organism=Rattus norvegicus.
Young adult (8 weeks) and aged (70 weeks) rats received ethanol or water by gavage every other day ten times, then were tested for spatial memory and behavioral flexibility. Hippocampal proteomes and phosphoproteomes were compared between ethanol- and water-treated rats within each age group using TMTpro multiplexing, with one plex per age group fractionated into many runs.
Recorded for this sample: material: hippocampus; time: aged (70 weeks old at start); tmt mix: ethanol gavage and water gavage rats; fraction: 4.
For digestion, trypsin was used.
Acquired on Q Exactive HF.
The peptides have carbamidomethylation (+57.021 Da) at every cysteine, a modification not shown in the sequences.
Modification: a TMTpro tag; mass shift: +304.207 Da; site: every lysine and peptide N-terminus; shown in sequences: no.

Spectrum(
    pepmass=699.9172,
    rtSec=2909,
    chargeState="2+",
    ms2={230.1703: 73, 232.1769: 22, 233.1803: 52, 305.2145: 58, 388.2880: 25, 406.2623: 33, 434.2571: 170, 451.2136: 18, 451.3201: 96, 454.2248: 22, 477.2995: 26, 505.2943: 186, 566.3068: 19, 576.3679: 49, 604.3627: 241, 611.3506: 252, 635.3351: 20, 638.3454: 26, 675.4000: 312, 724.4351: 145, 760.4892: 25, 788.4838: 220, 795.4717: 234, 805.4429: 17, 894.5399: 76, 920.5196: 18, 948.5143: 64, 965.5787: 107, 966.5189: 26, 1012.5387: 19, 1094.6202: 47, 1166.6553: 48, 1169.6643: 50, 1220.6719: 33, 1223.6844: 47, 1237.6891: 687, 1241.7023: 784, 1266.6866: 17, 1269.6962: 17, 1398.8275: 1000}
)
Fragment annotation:
- y1, 451.32
- y2, 611.35
- y3, 724.44
- y4, 795.47
- y5, 894.54
- y6, 965.58
- b1, 434.26
- b2, 505.29
- b3, 604.36
- b4, 675.40
- b5, 788.48
- b6, 948.51
- a1, 406.26
- a2, 477.30
- a3, 576.37
- a5, 760.49
- a6, 920.52
- parent, 1398.83
- tag ion, 305.21
Assignment: EAVAICK (prob. 0.99)
Modified residues: only the fixed ones; Molecular formula: C49[13C]14H109N11[15N]4O17S; Theoretical neutral mass: 1397.8198 Da; Mass error: +0.1 ppm; Intensity explained: 62%; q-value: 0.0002; Residues whose order the peaks leave open: none